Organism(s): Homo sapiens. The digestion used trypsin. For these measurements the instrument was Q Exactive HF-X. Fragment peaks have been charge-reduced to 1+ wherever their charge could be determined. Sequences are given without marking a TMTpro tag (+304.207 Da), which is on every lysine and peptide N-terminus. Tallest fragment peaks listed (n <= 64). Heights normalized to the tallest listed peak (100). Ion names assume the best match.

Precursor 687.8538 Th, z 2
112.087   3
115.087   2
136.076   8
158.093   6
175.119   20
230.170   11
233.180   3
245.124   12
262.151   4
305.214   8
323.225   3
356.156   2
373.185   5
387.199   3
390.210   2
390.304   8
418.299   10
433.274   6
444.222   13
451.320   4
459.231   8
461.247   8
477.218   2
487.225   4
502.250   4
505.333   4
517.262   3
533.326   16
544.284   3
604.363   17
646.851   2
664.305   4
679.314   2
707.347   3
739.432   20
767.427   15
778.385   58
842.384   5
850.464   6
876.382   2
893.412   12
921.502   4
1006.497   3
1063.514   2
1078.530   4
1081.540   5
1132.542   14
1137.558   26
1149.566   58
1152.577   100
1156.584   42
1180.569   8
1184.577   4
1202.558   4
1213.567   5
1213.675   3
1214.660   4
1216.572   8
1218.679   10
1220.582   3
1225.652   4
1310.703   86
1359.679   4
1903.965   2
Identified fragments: {"y7-CH4SO": 778.385, "a4": 739.432, "y1": 175.119, "b3": 604.363, "b2": 533.326, "b4": 767.427, "y4-NH3": 444.222, "y2-NH3": 245.124, "y8-CH4SO": 893.412, "b1": 418.299, "a1": 390.304, "intact tag": 305.214, "Y immonium": 136.076, "y4": 461.247, "b5-CH4SO": 850.464, "y1-NH3": 158.093, "y3-NH3": 373.185, "y7": 842.384, "y2": 262.151, "a2": 505.333, "b6-CH4SO": 921.502, "R-NH3 immonium": 112.087, "y6-CH4SO": 707.347, "y5-CH4SO": 544.284, "y3": 390.210}
Assignment: IDAYM[Oxidation]AQSR
Confidence in the match: near certain
Lower-ranked matches: n/a
Chemical formula: C52[13C]7H96N14[15N]2O19S; Calculated mass: 1373.6934 Da; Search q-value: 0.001; Source protein: Band 3 anion transport protein (SLC4A1, P02730); Measured neutral mass: 1373.693 Da; Order not fixed by the main ion series: none